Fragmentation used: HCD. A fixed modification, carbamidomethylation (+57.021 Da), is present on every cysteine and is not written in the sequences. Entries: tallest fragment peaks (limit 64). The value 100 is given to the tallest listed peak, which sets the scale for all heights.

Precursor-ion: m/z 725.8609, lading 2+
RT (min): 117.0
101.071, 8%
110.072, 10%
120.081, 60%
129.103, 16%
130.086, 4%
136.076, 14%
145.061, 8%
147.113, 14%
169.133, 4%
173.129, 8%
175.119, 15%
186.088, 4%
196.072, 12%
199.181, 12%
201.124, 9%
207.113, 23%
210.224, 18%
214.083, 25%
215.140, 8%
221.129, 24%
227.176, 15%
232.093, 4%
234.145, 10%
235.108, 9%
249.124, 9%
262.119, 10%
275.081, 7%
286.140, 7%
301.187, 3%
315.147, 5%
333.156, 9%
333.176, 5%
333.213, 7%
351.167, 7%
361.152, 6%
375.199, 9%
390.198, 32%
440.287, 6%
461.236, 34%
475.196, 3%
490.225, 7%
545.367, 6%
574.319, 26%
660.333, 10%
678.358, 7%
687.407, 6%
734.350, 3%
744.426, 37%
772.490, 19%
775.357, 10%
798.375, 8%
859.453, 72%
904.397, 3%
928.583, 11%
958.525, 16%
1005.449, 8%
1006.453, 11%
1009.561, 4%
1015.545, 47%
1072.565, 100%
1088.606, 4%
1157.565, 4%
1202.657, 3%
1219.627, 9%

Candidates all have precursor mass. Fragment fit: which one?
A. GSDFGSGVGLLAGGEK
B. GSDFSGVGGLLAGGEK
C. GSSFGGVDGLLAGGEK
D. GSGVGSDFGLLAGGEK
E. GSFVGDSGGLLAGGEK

C; GSSFGGVDGLLAGGEK.

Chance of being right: 0.99
Fragment assignments: 147.113 (y1) | 333.176 (y3) | 390.198 (y4) | 461.236 (y5) | 574.319 (y6) | 687.407 (y7) | 744.426 (y8) | 859.453 (y9) | 958.525 (y10) | 1015.545 (y11) | 1072.565 (y12) | 1219.627 (y13) | 145.061 (b2) | 232.093 (b3) | 129.103 (y1-H2O) | 130.086 (y1-NH3) | 214.083 (b3-H2O) | 361.152 (b4-H2O) | 475.196 (b6-H2O) | 1157.565 (b14-H2O) | 186.088 (int AGG) | 199.181 (int LL-CO) | 207.113 (int SF-CO) | 227.176 (int LL) | 235.108 (int SF) | 262.119 (int FGG) | 286.140 (int DGL) | 120.081 (imm F)